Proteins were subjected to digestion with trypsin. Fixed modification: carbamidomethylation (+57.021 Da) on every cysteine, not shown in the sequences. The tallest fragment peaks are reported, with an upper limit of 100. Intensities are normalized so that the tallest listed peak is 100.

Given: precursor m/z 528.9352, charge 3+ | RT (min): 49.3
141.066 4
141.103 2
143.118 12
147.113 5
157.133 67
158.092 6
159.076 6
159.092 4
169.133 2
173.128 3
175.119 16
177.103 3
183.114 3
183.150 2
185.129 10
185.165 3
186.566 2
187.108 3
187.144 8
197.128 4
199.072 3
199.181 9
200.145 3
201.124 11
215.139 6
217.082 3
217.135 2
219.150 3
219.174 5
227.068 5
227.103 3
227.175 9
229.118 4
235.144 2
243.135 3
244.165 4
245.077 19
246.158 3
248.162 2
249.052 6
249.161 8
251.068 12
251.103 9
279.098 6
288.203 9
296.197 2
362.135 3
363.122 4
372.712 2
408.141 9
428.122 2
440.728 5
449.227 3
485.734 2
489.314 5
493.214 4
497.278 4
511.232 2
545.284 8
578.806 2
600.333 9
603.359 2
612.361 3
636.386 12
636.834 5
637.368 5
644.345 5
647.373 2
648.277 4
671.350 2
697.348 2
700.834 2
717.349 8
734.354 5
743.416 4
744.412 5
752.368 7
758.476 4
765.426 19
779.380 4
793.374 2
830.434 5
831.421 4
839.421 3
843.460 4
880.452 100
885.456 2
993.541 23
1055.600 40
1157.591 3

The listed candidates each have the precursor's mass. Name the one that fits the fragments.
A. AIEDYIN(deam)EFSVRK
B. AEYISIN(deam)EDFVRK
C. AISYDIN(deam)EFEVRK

Option A. Matched b and y ions: 11 for A, 1 for B and 3 for C.

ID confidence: almost certain, 99%
Peak annotations:
m/z 147.113: y1
m/z 157.133: a2
m/z 185.129: b2
m/z 408.141: internal EDY
m/z 440.728: y7²⁺
m/z 489.314: y4
m/z 497.278: y8²⁺
m/z 578.806: y9²⁺
m/z 636.386: y5
m/z 700.834: y11²⁺
m/z 765.426: y6
m/z 880.452: y7
m/z 993.541: y8